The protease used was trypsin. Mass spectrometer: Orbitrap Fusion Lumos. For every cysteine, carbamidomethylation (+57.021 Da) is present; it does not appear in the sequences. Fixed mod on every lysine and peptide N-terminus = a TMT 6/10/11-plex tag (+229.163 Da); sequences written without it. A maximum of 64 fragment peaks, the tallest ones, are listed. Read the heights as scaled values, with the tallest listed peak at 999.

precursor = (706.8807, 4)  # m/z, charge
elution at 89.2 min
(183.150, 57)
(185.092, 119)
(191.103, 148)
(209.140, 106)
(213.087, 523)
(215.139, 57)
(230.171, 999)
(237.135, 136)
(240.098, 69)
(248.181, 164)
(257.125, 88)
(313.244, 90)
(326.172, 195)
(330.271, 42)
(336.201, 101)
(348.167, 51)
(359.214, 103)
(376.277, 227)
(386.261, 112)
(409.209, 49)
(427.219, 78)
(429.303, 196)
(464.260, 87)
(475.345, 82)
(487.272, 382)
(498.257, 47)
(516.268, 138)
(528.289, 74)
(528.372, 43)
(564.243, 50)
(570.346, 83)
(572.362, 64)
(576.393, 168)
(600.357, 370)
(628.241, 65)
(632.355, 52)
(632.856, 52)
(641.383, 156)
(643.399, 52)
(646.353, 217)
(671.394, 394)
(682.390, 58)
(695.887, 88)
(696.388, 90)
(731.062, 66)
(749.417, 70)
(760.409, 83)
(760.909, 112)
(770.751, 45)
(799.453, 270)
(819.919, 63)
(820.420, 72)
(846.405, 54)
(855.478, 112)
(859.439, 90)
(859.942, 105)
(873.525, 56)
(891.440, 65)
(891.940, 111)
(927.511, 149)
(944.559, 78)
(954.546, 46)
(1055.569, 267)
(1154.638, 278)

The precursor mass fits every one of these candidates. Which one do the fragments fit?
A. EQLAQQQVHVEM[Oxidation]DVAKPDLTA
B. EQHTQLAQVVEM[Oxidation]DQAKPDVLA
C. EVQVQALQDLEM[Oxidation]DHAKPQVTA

(A)

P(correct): 0.99
Assigned peaks:
m/z 230.171: whole tag
m/z 671.394: b4+
m/z 487.272: b2+
m/z 600.357: b3+
m/z 1154.638: b8+
m/z 799.453: b5+
m/z 1055.569: b7+
m/z 646.353: b9++
m/z 326.172: internal-PDL
m/z 641.383: internal-AKPD
m/z 927.511: b6+
m/z 191.103: y2+
m/z 516.268: y5+
m/z 760.909: b11++ iso1
m/z 891.940: b13++ iso1
m/z 359.214: b1+
m/z 336.201: internal-VHV
m/z 696.388: b10++ iso1
m/z 695.887: b10++
m/z 464.260: internal-QVHV
m/z 760.409: b11++
m/z 570.346: internal-KPD
m/z 427.219: internal-PDLT
m/z 944.559: y7+
m/z 891.440: b13++
m/z 572.362: a3+
m/z 873.525: y6+
m/z 643.399: a4+
m/z 498.257: y5-H2O+
m/z 528.372: internal-VAK